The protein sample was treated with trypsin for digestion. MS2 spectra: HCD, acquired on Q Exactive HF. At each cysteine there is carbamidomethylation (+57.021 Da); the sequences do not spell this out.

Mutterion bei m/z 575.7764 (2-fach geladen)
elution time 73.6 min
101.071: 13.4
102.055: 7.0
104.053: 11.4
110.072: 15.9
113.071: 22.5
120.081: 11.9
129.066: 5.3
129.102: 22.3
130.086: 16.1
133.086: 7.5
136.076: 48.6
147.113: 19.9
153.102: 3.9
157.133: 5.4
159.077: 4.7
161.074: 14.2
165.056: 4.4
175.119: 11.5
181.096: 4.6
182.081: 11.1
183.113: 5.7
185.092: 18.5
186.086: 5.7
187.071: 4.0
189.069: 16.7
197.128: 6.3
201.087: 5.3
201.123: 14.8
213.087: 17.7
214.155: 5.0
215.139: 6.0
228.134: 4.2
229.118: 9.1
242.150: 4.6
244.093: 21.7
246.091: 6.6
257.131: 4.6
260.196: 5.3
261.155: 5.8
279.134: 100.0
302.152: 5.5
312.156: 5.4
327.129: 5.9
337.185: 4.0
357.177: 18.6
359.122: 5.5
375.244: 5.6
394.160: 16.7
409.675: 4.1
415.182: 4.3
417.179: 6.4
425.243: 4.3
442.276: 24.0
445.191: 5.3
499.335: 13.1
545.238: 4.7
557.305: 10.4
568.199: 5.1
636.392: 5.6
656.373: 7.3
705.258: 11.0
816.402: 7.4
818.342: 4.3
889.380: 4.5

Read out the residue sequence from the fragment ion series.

For precursor m/z 575.7764 and charge 2+: neutral mass 1149.538 Da.

y ions read from the C-terminal end; the starting point is water plus a proton (19.018):
y1 182.081: +163.063 = Y
y2 279.134: +97.053 = P
y3 394.160: +115.026 = D
From the final y ion to the whole peptide (MH+): 756.39 = a gap of unknown composition

b series, N-terminal end first, starting from the mass of a proton (1.007):
b2 189.069: +188.062 = possibly G + M, or S + T
b3 302.152: +113.083 = L/I
b4 417.179: +115.027 = D
b5 545.238: +128.059 = Q

Joining the ladders at b 545.238 and y 394.160: 212.15 = possibly L/I + V

Result: <188.062>LDQ<212.15>DPY, incomplete where a mass is shown. Each L may be isoleucine.

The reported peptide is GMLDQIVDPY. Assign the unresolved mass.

188.062 = GM (calculated 188.062)
212.15 = IV (calculated 212.152)
Whole peptide: calculated 1149.538 Da, measured 1149.538.

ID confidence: 0.99
Labelled peaks: 279.134 [y2] | 136.076 [immonium Y] | 357.177 [int LDQ] | 189.069 [b2] | 394.160 [y3] | 161.074 [a2] | 101.071 [immonium Q] | 104.053 [immonium M] | 182.081 [y1] | 417.179 [b4] | 302.152 [b3] | 312.156 [int VDP] | 545.238 [b5]